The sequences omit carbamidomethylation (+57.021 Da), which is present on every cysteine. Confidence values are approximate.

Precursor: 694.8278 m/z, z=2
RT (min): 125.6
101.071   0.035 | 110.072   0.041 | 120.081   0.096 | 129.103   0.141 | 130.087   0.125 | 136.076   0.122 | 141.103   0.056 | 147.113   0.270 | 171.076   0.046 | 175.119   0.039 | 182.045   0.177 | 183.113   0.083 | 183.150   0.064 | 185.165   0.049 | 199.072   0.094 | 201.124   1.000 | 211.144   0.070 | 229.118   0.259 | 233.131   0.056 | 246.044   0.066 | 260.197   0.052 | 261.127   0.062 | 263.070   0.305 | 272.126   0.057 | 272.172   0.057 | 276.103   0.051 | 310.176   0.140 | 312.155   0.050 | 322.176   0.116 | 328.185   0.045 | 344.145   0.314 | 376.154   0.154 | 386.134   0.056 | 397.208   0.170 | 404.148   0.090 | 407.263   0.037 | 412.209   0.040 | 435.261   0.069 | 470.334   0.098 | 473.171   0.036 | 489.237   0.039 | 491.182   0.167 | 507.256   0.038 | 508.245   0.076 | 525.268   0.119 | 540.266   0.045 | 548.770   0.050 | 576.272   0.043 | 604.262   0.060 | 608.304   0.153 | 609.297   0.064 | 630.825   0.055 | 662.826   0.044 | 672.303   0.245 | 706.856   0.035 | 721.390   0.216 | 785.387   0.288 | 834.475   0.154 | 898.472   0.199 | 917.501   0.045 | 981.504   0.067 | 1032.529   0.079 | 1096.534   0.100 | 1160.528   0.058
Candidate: DLDM(ox)LLM(ox)QSYK (0.99)
Modified residues: oxidation on M4 and oxidation on M7; Elemental formula: C59H97N13O21S2; Precursor error: +3.4 ppm; Intensity explained: 73%; Cleavages seen: 9 of 10; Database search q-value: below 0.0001; Source protein: 60S ribosomal protein L32 (rpl-32, Q22716); Location: 83-93; Observed mass: 1387.641 Da; Residues the ladder does not order: D1-L2
Identified fragments:
y1: 147.113
y2: 310.176
y3: 397.208
y4: 525.268
y5: 672.303
y6: 785.387
y7: 898.472
y9: 1160.528
b2: 229.118
b3: 344.145
b4: 491.182
b5: 604.262
y1-H2O: 129.103
y1-NH3: 130.087
y4-H2O: 507.256
y4-NH3: 508.245
y5-CH4SO: 608.304
y6-CH4SO: 721.390
y7-CH4SO: 834.475
y8-CH4SO: 981.504
y9-CH4SO: 1096.534
b4-H2O: 473.171
b5-CH4SO: 540.266
a2: 201.124
a5: 576.272
precursor-CH4SO^2: 662.826
internal-M(ox)L-CO: 233.131
internal-M(ox)L: 261.127
internal-DM(ox): 263.070
internal-M(ox)Q: 276.103
internal-LDM(ox): 376.154
internal-LDM(ox)L: 489.237
Q immonium: 101.071
Y immonium: 136.076

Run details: The study's record names Caenorhabditis elegans and Homo sapiens. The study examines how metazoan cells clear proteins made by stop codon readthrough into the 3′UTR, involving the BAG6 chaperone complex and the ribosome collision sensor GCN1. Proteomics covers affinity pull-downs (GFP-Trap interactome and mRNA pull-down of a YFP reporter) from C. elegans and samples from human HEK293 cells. Digestion enzyme: trypsin. These are HCD spectra acquired on Q Exactive HF.